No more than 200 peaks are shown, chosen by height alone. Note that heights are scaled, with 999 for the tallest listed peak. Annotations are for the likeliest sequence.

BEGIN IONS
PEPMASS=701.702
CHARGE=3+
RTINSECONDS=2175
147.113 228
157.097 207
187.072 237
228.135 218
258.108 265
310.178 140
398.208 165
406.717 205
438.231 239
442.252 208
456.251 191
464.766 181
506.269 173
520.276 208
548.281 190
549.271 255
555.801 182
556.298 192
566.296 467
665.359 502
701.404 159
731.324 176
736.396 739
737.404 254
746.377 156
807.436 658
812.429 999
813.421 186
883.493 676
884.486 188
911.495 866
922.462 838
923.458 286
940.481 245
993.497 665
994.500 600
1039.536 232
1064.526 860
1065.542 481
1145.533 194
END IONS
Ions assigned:
| m/z | ion |
|---|---|
| 147.11 | y1 |
| 310.18 | y2 |
| 438.23 | y3 |
| 566.30 | y4 |
| 665.36 | y5 |
| 736.40 | y6 |
| 807.44 | y7 |
| 922.46 | y8 |
| 993.50 | y9 |
| 1064.53 | y10 |
| 157.10 | b2 |
| 812.43 | b7 |
| 406.72 | b7^2 |
| 911.50 | b8 |
| 456.25 | b8^2 |
| 1039.54 | b9 |
| 520.28 | b9^2 |
| 555.80 | b10^2 |
| 548.28 | y4-H2O |
| 549.27 | y4-NH3 |
| 398.21 | b7-NH3^2 |
| 187.07 | int. GE |
| 228.14 | int. QV |
| 258.11 | int. EQ |
| 556.30 | b10^2 M+1 |
| 737.40 | y6 M+1 |
| 923.46 | y8 M+1 |
| 994.50 | y9 M+1 |
Potential peptides: {"VGELREQVQAADAAVQQYK": "99%"}
Modified residues: none
Formula: C90H147N27O31
Calculated mass: 2102.0756 Da
Matched intensity: 79%
Source protein: non-specific protein-tyrosine kinase (CCNA_00163, A0A0H3C4L4)
Location: 223-241
Protein's organism: Caulobacter vibrioides

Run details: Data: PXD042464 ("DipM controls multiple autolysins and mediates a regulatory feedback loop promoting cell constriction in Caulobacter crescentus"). Derived from Caulobacter vibrioides. Recorded for this sample: strain: NA1000 derivative; material: cells; extract: anti-FLAG co-immunoprecipitation after formaldehyde crosslinking. Digestion was done with trypsin. Run on Q Exactive Plus, fragmented with HCD.